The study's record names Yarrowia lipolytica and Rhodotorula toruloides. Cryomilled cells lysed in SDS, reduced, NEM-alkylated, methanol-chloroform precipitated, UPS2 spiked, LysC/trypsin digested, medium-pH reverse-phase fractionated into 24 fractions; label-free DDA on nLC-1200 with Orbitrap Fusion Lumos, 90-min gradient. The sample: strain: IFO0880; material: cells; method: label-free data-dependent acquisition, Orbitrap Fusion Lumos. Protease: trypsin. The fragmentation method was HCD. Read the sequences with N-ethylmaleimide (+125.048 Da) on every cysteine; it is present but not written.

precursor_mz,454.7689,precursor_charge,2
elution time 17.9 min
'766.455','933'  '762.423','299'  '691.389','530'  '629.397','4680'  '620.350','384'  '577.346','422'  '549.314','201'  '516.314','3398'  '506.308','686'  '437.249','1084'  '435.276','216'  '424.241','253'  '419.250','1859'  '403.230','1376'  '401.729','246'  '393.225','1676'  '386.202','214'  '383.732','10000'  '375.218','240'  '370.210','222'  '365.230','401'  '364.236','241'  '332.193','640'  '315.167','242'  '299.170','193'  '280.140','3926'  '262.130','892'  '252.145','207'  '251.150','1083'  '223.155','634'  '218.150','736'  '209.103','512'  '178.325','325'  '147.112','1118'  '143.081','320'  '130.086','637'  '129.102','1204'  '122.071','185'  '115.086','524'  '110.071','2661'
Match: AAHLIANAK (prob. 99%)
Marked peaks: y(1) 147.112, y(2) 218.150, y(3) 332.193, y(4) 403.230, y(5) 516.314, y(6) 629.397, y(7) 766.455, y(7)^2 383.732, y(8)^2 419.250, b(2) 143.081, b(3) 280.140, b(4) 393.225, b(5) 506.308, b(6) 577.346, b(7) 691.389, b(8) 762.423, y(1)-H2O 129.102, y(1)-NH3 130.086, y(3)-NH3 315.167, y(4)-NH3 386.202, b(3)-H2O 262.130, b(4)-H2O 375.218, a(2) 115.086, a(3) 252.145, a(4) 365.230, int AH 209.103, int HL-CO 223.155, int HL 251.150, int IAN 299.170, int HLI 364.236, int IANA 370.210, imm H 110.071